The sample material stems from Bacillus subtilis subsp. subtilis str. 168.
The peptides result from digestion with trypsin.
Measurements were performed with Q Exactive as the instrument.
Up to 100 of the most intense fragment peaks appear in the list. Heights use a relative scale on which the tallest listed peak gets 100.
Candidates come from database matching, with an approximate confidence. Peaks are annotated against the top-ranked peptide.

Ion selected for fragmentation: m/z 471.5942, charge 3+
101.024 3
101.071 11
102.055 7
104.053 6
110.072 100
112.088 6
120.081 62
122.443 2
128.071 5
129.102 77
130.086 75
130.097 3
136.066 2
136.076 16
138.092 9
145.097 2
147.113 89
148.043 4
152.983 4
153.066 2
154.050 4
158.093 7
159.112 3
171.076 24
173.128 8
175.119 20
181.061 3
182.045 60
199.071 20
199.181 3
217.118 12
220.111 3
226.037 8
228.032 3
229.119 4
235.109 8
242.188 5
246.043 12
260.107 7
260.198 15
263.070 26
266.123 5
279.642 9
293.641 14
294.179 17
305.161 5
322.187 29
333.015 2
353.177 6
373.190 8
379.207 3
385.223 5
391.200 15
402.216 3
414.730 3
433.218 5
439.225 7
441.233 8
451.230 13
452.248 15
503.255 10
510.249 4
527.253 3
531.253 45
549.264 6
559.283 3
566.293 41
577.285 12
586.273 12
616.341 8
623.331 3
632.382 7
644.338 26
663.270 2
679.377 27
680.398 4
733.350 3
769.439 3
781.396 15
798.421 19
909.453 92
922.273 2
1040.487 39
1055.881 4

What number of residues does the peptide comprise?
Residues: 12.

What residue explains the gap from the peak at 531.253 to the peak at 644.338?
Here the gap is 113.085, a match for leucine or isoleucine (L/I) with its residue mass of 113.084.

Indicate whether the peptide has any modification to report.
No.

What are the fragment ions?
110.072 H immonium
909.453 b8
147.113 y1
129.102 y1-H2O
130.086 y1-NH3
531.253 b5
1040.487 b9
644.338 b6
391.200 b7++
781.396 b7
260.198 y2
577.285 b10++
101.071 Q immonium
503.255 a5
373.190 QML internal
616.341 a6
632.382 y5
102.055 E immonium
158.093 b3++
260.107 QM internal
112.088 R-NH3 immonium
104.053 M immonium
266.123 HQ internal
385.223 y6++
242.188 y2-H2O
510.249 LHQM internal
769.439 y6
379.207 LHQ internal
402.216 b4

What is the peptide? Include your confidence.
RSASELHQMLLK
Certainty: very strong

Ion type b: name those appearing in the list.
b3, b4, b5, b6, b7, b8, b9 and b10.

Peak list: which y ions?
y1, y2, y5 and y6.

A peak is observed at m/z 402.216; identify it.
m/z 402.216 corresponds to b4, i.e. the first 4 residues (RSAS), charge 1+.

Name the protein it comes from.
Uncharacterized protein YqjN (yqjN, P54551), residues 304 to 315.